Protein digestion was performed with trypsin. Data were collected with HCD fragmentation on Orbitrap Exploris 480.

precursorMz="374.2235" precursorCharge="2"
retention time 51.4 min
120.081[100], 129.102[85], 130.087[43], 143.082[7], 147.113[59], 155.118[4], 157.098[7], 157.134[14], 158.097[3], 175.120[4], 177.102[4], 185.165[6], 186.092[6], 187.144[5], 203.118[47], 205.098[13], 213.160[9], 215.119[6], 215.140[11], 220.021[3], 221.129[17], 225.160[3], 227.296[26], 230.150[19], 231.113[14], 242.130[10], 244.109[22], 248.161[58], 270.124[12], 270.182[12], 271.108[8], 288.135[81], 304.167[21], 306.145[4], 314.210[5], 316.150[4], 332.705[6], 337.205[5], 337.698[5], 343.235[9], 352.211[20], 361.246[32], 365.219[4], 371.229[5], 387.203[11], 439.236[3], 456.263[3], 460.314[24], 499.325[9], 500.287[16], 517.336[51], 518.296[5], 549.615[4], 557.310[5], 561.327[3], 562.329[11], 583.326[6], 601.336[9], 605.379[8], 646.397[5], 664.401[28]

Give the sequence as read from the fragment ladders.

The precursor, m/z 374.2235 with charge state 2+, has neutral mass 746.432 Da.

y series, read from the C-terminus, starting from water plus a proton (19.018):
y1 147.113: +128.095 = K
y2 248.161: +101.048 = T
y3 361.246: +113.085 = L/I
y4 460.314: +99.068 = V
y5 517.336: +57.022 = G
y6 664.401: +147.065 = F
From the last y ion to the intact peptide (MH+): 83.04 = T(-18.01)

b-ion ladder, read starting at the N-terminus, from a single proton (1.007):
b2 231.113: +230.106 = a gap consistent with E + T, or M + V
b3 288.135: +57.022 = G
b4 387.203: +99.068 = V
b5 500.287: +113.084 = L/I
b6 601.336: +101.049 = T
Mass difference, last b ion to MH+ minus H2O: 128.09 = K

Result: T[Dehydrated]FGVLTK, 746.433 Da (calculated). The mass differences alone cannot distinguish L from I.

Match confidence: fairly high, 90%
Ion assignments: y1 = 147.11 | y2 = 248.16 | y3 = 361.25 | y4 = 460.31 | y5 = 517.34 | y6 = 664.40 | y6 2+ = 332.71 | b2 = 231.11 | b3 = 288.14 | b4 = 387.20 | b5 = 500.29 | b6 = 601.34 | y1-H2O = 129.10 | y1-NH3 = 130.09 | y2-H2O = 230.15 | y3-H2O = 343.24 | y5-H2O = 499.33 | y6-H2O = 646.40 | b3-H2O = 270.12 | b6-H2O = 583.33 | a2 = 203.12 | parent-H2O 2+ = 365.22 | GV internal = 157.10 | FG-CO internal = 177.10 | VL-CO internal = 185.17 | LT-CO internal = 187.14 | FG internal = 205.10 | VL internal = 213.16 | LT internal = 215.14 | GVL internal = 270.18 | FGV internal = 304.17 | VLT internal = 314.21 | GVLT internal = 371.23 | immonium F = 120.08